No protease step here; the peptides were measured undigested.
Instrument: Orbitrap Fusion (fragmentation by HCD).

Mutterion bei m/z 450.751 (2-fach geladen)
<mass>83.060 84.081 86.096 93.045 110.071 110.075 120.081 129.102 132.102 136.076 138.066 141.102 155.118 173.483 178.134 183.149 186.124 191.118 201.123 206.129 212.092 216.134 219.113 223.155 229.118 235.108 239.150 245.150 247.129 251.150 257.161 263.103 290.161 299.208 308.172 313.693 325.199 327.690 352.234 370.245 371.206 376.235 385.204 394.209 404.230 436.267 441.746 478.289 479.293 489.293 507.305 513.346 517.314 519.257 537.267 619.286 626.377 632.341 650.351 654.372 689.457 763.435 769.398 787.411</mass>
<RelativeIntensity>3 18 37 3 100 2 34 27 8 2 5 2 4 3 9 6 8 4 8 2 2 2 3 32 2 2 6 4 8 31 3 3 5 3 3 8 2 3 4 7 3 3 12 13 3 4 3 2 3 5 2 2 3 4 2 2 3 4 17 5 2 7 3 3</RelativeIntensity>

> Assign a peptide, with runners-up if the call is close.
HLGKAFDI (99%)

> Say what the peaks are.
132.102 y1 | 247.129 y2 | 650.351 y6 | 763.435 y7 | 251.150 b2 | 308.172 b3 | 436.267 b4 | 507.305 b5 | 654.372 b6 | 327.690 b6 2+ | 769.398 b7 | 385.204 b7 2+ | 229.118 y2-H2O | 632.341 y6-H2O | 290.161 b3-H2O | 489.293 b5-H2O | 245.150 b5-H2O 2+ | 223.155 a2 | 626.377 a6 | 441.746 prec-H2O 2+ | 186.124 internal GK | 191.118 internal AF-CO | 219.113 internal AF | 235.108 internal FD-CO | 257.161 internal GKA | 263.103 internal FD | 299.208 internal LGK | 370.245 internal LGKA | 404.230 internal GKAF | 84.081 imm(K-NH3) | 86.096 imm(L/I) | 110.071 imm(H) | 120.081 imm(F)

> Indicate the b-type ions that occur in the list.
b2, b3, b4, b5, b6 and b7.

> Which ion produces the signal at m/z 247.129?
The peak at m/z 247.129 is y2: the last 2 residues (DI), charge 1+.